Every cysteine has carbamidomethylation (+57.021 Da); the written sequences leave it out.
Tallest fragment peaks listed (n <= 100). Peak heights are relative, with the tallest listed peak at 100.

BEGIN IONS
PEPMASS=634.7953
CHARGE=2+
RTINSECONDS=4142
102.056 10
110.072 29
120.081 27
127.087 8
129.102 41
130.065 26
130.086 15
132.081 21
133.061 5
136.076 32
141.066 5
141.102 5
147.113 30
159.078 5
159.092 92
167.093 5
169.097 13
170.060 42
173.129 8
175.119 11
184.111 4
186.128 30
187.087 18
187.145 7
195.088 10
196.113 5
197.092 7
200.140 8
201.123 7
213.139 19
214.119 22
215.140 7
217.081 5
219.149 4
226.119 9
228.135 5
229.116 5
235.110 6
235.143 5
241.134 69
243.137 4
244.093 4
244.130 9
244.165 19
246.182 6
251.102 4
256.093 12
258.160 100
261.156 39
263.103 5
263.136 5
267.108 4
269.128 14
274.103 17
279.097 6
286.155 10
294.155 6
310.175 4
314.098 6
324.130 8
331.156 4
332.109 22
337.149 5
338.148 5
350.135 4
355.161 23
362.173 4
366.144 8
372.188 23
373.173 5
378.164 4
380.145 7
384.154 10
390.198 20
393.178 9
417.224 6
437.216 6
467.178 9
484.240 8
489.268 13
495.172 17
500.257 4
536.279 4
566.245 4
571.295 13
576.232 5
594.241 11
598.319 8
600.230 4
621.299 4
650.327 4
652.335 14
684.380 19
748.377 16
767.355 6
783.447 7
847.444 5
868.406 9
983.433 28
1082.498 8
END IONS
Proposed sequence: WVDTDYVENK
Assignment confidence: near certain
Modifications: none
Molecular formula: C57H81N13O20
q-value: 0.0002
Protein: Large ribosomal subunit protein mL38 (mrpl-38, Q9BL86)
Taxon: Caenorhabditis elegans
Neutral mass: 1267.576 Da
Residues whose order the peaks leave open: none
Marked peaks:
- 258.160: a2
- 159.092: immonium W
- 129.102: y1-H2O
- 261.156: y2
- 136.076: immonium Y
- 147.113: y1
- 983.433: y8
- 372.188: y3-H2O
- 332.109: internal DTD
- 390.198: y3
- 495.172: internal DTDY
- 130.086: y1-NH3
- 652.335: y5
- 489.268: y4
- 286.155: b2
- 102.056: immonium E
- 244.130: y2-NH3
- 868.406: y7
- 1082.498: y9
- 380.145: internal TDY
- 767.355: y6
- 314.098: internal DTD-H2O
- 373.173: y3-NH3
- 378.164: internal DYV

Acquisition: Species listed for the study: Caenorhabditis elegans and Homo sapiens. Proteins were digested with trypsin. The spectra come from Q Exactive HF, and fragmentation was by HCD.